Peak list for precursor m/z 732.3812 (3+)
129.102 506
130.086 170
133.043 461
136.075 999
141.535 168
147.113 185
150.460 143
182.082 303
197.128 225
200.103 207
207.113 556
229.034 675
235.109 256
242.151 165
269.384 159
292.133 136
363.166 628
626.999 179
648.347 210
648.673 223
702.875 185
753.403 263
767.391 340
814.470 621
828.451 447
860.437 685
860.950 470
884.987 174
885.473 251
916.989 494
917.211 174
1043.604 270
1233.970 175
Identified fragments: y1-H2O = 129.102, y1-NH3 = 130.086, imm Y = 136.075, y1 = 147.113, int AQ = 200.103, a2 = 207.113, b2 = 235.109, int QI = 242.151, b3 = 363.166, y13++ = 702.875, y14++ = 767.391, y8 = 814.470, y16-CH4SO++ = 828.451, y16++ = 860.437, y17-CH4SO++ = 884.987, y17++ = 916.989, y10 = 1043.604
Suggested sequence: YAQISVEM(ox)DVTKPDLSAALK (90%)
Modified residues: oxidation on M8
Monoisotopic mass: 2194.1191 Da
Error: +1.2 ppm
Cleavages seen: 8 of 19
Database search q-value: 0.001
Protein: Neurofilament light polypeptide (NEFL, P07196)
Taxon: Homo sapiens
Neutral mass: 2194.122 Da

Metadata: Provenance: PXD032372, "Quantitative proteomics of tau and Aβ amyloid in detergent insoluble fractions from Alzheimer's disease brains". This one is from Homo sapiens. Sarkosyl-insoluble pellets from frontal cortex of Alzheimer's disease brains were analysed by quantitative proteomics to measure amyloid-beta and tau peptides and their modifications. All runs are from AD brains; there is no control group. Conditions of this sample: material: frontal cortex; clinical group: Alzheimer's disease. Protein cleavage by trypsin. Instrument: Orbitrap Eclipse, HCD.